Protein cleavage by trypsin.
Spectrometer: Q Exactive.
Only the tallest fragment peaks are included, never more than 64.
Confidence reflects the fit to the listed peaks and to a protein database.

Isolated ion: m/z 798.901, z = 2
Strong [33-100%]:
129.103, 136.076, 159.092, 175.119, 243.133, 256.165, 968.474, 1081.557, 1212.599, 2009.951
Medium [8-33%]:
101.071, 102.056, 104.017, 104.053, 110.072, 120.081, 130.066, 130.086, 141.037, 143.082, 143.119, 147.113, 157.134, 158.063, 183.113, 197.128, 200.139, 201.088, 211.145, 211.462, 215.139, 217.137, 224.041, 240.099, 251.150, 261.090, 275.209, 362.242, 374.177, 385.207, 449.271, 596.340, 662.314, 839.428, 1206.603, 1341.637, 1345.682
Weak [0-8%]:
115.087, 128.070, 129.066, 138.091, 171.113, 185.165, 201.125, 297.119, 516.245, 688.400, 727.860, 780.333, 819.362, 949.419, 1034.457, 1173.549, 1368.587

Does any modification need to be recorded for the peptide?
Negative.

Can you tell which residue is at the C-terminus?
Lysine [K].

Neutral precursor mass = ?
Using (m/z − 1.00728) × 2, the mass is 1595.787 Da.

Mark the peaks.
  147.113 y1
  275.209 y2
  362.242 y3
  449.271 y4
  596.340 y5
  839.428 y7
  968.474 y8
  1081.557 y9
  1212.599 y10
  1341.637 y11
  727.860 y12^2
  143.082 b2
  256.165 b3
  385.207 b4
  516.245 b5
  129.103 y1-H2O
  130.086 y1-NH3
  662.314 y11-H2O^2
  115.087 a2
  374.177 internal-IEM
  102.056 E immonium
  104.053 M immonium
  120.081 F immonium

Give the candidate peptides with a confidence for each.
AAIEMLENEFSSKK - almost certain, 99%

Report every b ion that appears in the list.
b2, b3, b4 and b5.

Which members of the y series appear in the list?
y1, y2, y3, y4, y5, y7, y8, y9, y10, y11 and y12.